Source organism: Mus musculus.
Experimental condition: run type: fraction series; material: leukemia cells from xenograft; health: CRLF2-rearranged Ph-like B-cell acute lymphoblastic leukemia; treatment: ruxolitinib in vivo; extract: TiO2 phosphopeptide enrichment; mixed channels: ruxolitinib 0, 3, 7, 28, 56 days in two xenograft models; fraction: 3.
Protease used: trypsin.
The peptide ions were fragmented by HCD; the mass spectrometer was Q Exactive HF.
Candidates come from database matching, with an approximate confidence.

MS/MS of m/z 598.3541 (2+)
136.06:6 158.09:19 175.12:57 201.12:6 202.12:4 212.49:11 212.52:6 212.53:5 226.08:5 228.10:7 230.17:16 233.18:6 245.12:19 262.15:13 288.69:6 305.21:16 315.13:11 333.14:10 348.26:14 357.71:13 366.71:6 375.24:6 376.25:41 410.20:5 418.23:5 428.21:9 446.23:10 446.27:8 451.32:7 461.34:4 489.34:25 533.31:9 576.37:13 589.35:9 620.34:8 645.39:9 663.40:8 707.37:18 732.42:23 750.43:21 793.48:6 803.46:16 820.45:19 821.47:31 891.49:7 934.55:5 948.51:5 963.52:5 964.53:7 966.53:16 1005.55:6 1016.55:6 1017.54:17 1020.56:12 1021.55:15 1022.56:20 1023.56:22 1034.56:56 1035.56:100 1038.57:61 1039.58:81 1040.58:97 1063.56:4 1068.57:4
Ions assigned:
mz,ion
175.12,y1 +R
262.15,y2 +S
375.24,y3 +I
446.27,y4 +A
533.31,y5 +S
620.34,y6 +S
707.37,y7 +S
820.45,y8 +I
376.25,b1 +[TMTpro]-A
489.34,b2 +I
576.37,b3 +S
663.40,b4 +S
750.43,b5 +S
821.47,b6 +A
934.55,b7 +I
158.09,y1-NH3
245.12,y2-NH3
645.39,b4-H2O
732.42,b5-H2O
803.46,b6-H2O
348.26,a1
461.34,a2
793.48,a6
589.35,precursor-H2O++
333.14,int(SSSA)
305.21,tag ion
Suggested sequence: [TMTpro]-AISSSAISR
P(correct): 99%
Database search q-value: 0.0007
Protein: Cleavage and polyadenylation specificity factor subunit 6 (Cpsf6, Q6NVF9)
Species: Mus musculus
Precursor neutral mass: 1194.694 Da
Order taken from the database: none